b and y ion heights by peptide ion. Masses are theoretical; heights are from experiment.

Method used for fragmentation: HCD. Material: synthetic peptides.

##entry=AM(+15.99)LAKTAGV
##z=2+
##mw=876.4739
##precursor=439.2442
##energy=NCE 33
118.09 | 529 y1+
175.11 | 500 y2+
219.08 | 999 b2+
246.14 | 70 y3+
266.15 | 20 b5++
332.16 | 250 b3+
347.19 | 150 y4+
403.20 | 90 b4+
403.73 | 60 y8++
475.29 | 569 y5+
546.32 | 969 y6+
632.34 | 80 b6+
659.41 | 989 y7+
703.38 | 50 b7+
760.40 | 70 b8+
806.44 | 30 y8+

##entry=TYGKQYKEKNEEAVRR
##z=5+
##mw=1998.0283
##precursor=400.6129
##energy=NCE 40
175.12 | 999 y1+
215.65 | 37 y3++
251.17 | 407 y4++
315.69 | 407 y5++
380.21 | 296 y6++
420.23 | 148 y10+++
430.29 | 37 y3+
437.23 | 666 y7++
474.59 | 37 y11+++
501.28 | 666 y8++
565.80 | 777 y9++
629.85 | 407 y10++
711.38 | 259 y11++
759.41 | 74 y6+
775.41 | 74 y12++
873.45 | 37 y7+

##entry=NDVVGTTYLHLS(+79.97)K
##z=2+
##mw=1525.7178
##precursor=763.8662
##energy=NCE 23
147.11 | 40 y1+
230.08 | 360 b2+
314.11 | 50 y2+
329.15 | 999 b3+
427.20 | 50 y3+
428.21 | 390 b4+
485.24 | 70 b5+
564.25 | 90 y4+
586.28 | 70 b6+
599.80 | 50 y10++
649.33 | 180 y11++
677.34 | 80 y5+
687.33 | 30 b7+
840.40 | 80 y6+
941.45 | 150 y7+
963.48 | 50 b9+
1042.50 | 100 y8+
1099.52 | 729 y9+
1100.54 | 380 b10+
1198.59 | 480 y10+
1213.62 | 40 b11+
1297.66 | 50 y11+

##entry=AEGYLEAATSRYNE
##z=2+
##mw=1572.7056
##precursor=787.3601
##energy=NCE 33
148.06 | 120 y1+
201.09 | 390 b2+
258.11 | 450 b3+
262.10 | 50 y2+
421.17 | 160 b4+
534.26 | 50 b5+
581.27 | 60 y4+
663.30 | 30 b6+
668.30 | 200 y5+
734.34 | 30 b7+
769.35 | 410 y6+
840.38 | 529 y7+
911.42 | 879 y8+
1040.46 | 999 y9+
1149.55 | 40 b11+
1153.55 | 619 y10+
1316.61 | 50 y11+
1373.63 | 140 y12+

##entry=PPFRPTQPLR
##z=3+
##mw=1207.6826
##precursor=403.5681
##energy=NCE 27
175.12 | 30 y1+
385.26 | 30 y3+
412.72 | 20 b7++
507.80 | 90 y8++
556.32 | 999 y9++
711.41 | 20 y6+

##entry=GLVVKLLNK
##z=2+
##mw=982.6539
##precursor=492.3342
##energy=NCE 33
147.11 | 539 y1+
171.11 | 659 b2+
261.16 | 330 y2+
270.18 | 579 b3+
308.21 | 80 y5++
357.75 | 130 y6++
369.25 | 100 b4+
374.24 | 270 y3+
407.28 | 470 y7++
463.82 | 90 y8++
487.32 | 400 y4+
610.43 | 160 b6+
615.42 | 799 y5+
714.49 | 999 y6+
723.51 | 70 b7+
813.56 | 559 y7+

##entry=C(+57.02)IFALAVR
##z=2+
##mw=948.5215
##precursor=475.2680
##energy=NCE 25
175.12 | 30 y1+
274.12 | 330 b2+
274.19 | 20 y2+
338.71 | 20 y6++
345.22 | 80 y3+
421.19 | 70 b3+
458.31 | 140 y4+
492.23 | 30 b4+
529.35 | 250 y5+
676.41 | 999 y6+
789.50 | 30 y7+

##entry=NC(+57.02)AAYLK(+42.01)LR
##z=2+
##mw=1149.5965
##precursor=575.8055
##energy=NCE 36
175.12 | 200 y1+
275.08 | 490 b2+
288.20 | 110 y2+
346.12 | 270 b3+
367.73 | 10 y5++
417.16 | 50 b4+
458.31 | 280 y3+
571.39 | 470 y4+
734.46 | 669 y5+
805.49 | 919 y6+
876.53 | 999 y7+
1036.56 | 50 y8+

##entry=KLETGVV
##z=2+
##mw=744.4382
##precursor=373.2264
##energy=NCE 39
118.09 | 999 y1+
217.15 | 20 y2+
242.19 | 100 b2+
371.23 | 150 b3+
472.28 | 50 b4+
529.30 | 200 b5+
628.37 | 60 b6+

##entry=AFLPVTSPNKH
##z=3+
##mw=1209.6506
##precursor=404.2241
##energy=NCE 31
156.08 | 999 y1+
219.11 | 430 b2+
248.14 | 40 y4++
284.17 | 50 y2+
291.65 | 20 y5++
332.20 | 30 b3+
342.18 | 30 y6++
391.71 | 60 y7++
398.21 | 40 y3+
429.25 | 10 b4+
440.24 | 719 y8++
495.27 | 240 y4+
496.78 | 110 y9++
582.30 | 120 y5+
683.35 | 420 y6+
782.42 | 140 y7+
879.47 | 80 y8+

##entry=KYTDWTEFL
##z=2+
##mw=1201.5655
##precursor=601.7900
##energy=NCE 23
132.10 | 260 y1+
279.17 | 549 y2+
393.21 | 30 b3+
398.19 | 20 b6++
408.21 | 20 y3+
462.71 | 20 b7++
508.24 | 50 b4+
509.26 | 50 y4+
536.24 | 50 b8++
694.32 | 100 b5+
795.37 | 90 b6+
924.41 | 999 b7+
1071.48 | 549 b8+

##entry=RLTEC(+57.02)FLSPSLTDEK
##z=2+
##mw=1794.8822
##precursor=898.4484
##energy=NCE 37
147.11 | 480 y1+
270.19 | 40 b2+
276.16 | 699 y2+
371.24 | 60 b3+
391.18 | 410 y3+
460.74 | 50 b7++
492.23 | 509 y4+
500.28 | 230 b4+
504.25 | 120 b8++
552.78 | 10 b9++
596.29 | 30 b10++
605.31 | 150 y5+
660.31 | 250 b5+
692.35 | 80 y6+
703.36 | 20 b12++
789.40 | 380 y7+
807.38 | 440 b6+
876.43 | 240 y8+
920.47 | 599 b7+
1007.50 | 999 b8+
1104.55 | 20 b9+
1191.58 | 380 b10+
1304.67 | 140 b11+
1405.71 | 60 b12+
1520.74 | 370 b13+
1649.78 | 40 b14+

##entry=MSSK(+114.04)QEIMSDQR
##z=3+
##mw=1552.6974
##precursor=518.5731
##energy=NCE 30
175.12 | 40 y1+
219.08 | 100 b2+
253.12 | 20 y4++
303.18 | 490 y2+
318.64 | 50 y5++
338.66 | 20 b5++
375.18 | 10 y6++
403.18 | 50 b6++
418.20 | 80 y3+
459.72 | 30 b7++
505.24 | 599 y4+
548.25 | 30 b4+
624.80 | 40 y9++
636.28 | 999 y5+
668.32 | 60 y10++
676.31 | 60 b5+
711.84 | 70 y11++
749.36 | 210 y6+
805.35 | 260 b6+
878.40 | 110 y7+
918.43 | 110 b7+
1006.46 | 80 y8+